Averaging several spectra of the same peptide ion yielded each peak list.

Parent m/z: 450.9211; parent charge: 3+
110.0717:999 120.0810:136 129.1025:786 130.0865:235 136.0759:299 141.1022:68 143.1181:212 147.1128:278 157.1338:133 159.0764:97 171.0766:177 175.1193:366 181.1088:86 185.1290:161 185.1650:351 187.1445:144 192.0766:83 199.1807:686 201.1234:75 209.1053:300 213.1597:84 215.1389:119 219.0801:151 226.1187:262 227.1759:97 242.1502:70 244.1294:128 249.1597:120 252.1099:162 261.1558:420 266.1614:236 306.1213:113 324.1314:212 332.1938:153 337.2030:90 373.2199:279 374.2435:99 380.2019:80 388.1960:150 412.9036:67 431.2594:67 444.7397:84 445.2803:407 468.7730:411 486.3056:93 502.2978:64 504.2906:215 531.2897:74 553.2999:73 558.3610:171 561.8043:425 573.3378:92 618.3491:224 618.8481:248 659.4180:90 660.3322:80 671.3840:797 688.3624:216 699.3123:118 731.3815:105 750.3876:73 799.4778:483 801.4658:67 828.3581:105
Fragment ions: Imm-H (110.0717); y1-18 (129.1025); y8-18 (799.4778); y2 (261.1558); y4 (445.2803); y1 (147.1128); y12(2+) (618.8481); y1-17 (130.0865); y5 (558.3610); b2 (252.1099); b8-18(2+) (388.1960); y2-17 (244.1294); y3 (374.2435); y6 (659.4180); b9-18(2+) (444.7397); b3 (380.2019); y12(3+) (412.9036)
Likeliest peptide: [Carbamyl]-AHKPGSATIALNK (0.85); else AHK[Carbamyl]PGSATIALNK (0.10)
The fragments leave the site open.
Elemental formula: C58H99N19O18
Calculated mass: 1349.7415 Da
Share of listed intensity explained: 36%

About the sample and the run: The sample was taken from Escherichia coli. Fragmentation mode: HCD.